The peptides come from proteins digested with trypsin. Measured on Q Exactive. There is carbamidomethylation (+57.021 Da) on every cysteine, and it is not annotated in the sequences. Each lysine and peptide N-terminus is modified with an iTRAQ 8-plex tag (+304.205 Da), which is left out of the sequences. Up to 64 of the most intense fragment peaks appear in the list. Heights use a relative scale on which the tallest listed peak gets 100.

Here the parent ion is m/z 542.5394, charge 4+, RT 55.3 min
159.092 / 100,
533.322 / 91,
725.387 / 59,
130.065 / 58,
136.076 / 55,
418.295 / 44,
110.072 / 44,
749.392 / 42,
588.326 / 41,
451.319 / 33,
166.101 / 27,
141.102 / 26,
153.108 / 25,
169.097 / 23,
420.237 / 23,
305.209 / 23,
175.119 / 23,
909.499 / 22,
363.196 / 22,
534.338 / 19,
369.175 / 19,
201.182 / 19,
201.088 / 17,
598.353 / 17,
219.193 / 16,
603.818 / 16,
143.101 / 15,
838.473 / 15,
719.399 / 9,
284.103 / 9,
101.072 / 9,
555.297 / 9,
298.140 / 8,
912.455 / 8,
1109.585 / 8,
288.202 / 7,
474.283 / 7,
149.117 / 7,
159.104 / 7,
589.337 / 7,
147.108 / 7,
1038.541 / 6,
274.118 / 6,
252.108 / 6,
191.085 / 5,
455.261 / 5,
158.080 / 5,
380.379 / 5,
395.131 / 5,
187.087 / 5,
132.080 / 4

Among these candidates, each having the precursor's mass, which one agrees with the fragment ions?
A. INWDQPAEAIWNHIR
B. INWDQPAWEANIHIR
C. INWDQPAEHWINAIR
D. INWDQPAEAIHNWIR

D

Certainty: confident
Assigned peaks: [(175.119, "y1+"), (288.202, "y2+"), (474.283, "y3+"), (588.326, "y4+"), (725.387, "y5+"), (363.196, "y5++"), (838.473, "y6+"), (909.499, "y7+"), (455.261, "y7++"), (1038.541, "y8+"), (1109.585, "y9+"), (555.297, "y9++"), (603.818, "y10++"), (418.295, "b1+"), (298.140, "internal PAE"), (369.175, "internal PAEA"), (101.072, "imm. Q"), (110.072, "imm. H"), (159.092, "imm. W")]